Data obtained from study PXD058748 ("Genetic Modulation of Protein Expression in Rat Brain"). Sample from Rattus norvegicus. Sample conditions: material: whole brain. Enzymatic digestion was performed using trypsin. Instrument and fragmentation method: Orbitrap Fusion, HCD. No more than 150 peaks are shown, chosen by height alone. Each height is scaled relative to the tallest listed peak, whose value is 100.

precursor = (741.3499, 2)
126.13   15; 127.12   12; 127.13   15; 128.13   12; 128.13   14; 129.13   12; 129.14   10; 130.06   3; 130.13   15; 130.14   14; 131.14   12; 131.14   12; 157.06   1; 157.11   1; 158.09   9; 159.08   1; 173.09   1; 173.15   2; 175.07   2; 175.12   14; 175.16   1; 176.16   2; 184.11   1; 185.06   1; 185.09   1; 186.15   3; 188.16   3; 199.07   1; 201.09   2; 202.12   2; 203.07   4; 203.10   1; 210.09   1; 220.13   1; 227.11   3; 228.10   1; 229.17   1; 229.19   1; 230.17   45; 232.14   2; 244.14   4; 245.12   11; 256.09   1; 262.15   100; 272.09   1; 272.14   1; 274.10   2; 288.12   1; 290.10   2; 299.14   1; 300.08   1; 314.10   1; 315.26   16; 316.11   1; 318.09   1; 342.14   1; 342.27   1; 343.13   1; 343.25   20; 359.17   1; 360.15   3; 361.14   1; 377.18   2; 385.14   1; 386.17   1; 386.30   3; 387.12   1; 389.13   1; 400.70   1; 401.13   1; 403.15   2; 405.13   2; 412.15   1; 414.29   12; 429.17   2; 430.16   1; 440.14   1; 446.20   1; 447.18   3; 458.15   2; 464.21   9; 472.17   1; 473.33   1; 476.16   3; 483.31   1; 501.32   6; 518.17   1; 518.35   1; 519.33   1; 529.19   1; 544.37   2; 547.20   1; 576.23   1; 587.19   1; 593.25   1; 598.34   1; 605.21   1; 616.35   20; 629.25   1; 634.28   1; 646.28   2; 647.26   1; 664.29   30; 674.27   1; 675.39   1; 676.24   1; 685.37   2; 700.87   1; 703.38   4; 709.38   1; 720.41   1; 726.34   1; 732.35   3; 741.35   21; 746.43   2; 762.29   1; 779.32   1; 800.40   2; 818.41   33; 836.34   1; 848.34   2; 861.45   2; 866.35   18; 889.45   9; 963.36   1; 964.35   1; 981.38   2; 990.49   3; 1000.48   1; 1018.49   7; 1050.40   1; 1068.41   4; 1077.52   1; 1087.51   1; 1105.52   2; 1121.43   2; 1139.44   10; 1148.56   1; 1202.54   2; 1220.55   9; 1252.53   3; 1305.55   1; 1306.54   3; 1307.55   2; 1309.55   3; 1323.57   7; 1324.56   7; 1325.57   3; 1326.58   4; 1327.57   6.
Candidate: (tmt)-LASDSDAESDSR
Match probability: 99%
Other candidates: none
Modified residues: a TMT 6/10/11-plex tag on the N-terminus
Formula: C55[13C]4H97N16[15N]O27
Calculated monoisotopic mass: 1480.6844 Da
Mass error: +0.5 ppm
Share of listed intensity explained: 85%
Cleavages seen: 11 of 11
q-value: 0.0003
From protein: MAP kinase-activating death domain protein (Madd, O08873)
Order not shown by the fragments: none
Fragment matches: 126.13 reporter ion | 127.12 reporter ion | 127.13 reporter ion | 128.13 reporter ion | 128.13 reporter ion | 129.13 reporter ion | 129.14 reporter ion | 130.13 reporter ion | 130.14 reporter ion | 131.14 reporter ion | 131.14 reporter ion | 157.11 y1-H2O | 158.09 y1-NH3 | 159.08 int AS | 173.09 int AE-CO | 175.07 int SD-CO | 175.12 y1 | 185.06 int SD-H2O | 201.09 int AE | 203.07 int SD | 230.17 intact tag | 244.14 y2-H2O | 245.12 y2-NH3 | 256.09 int ASD-H2O | 262.15 y2 | 272.09 int SDS-H2O | 274.10 int ASD | 288.12 int AES | 290.10 int SDS | 300.08 int DSD-H2O | 315.26 a1 | 316.11 int DAE | 318.09 int DSD | 343.25 b1 | 359.17 y3-H2O | 360.15 y3-NH3 | 361.14 int ASDS | 377.18 y3 | 386.30 a2 | 389.13 int DSDA | 403.15 int SDAE | 405.13 int SDSD | 414.29 b2 | 446.20 y4-H2O | 447.18 y4-NH3 | 464.21 y4 | 473.33 a3 | 483.31 b3-H2O | 501.32 b3 | 576.23 y5-NH3 | 593.25 y5 | 598.34 b4-H2O | 616.35 b4 | 646.28 y6-H2O | 647.26 y6-NH3 | 664.29 y6 | 675.39 a5 | 685.37 b5-H2O | 703.38 b5 | 732.35 precursor-H2O^2 | 741.35 precursor^2 | 762.29 y7-NH3 | 779.32 y7 | 800.40 b6-H2O | 818.41 b6 | 848.34 y8-H2O | 861.45 a7 | 866.35 y8 | 889.45 b7 | 963.36 y9-H2O | 964.35 y9-NH3 | 981.38 y9 | 990.49 a8 | 1000.48 b8-H2O | 1018.49 b8 | 1050.40 y10-H2O | 1068.41 y10 | 1077.52 a9 | 1087.51 b9-H2O | 1105.52 b9 | 1121.43 y11-H2O | 1139.44 y11 | 1202.54 b10-H2O | 1220.55 b10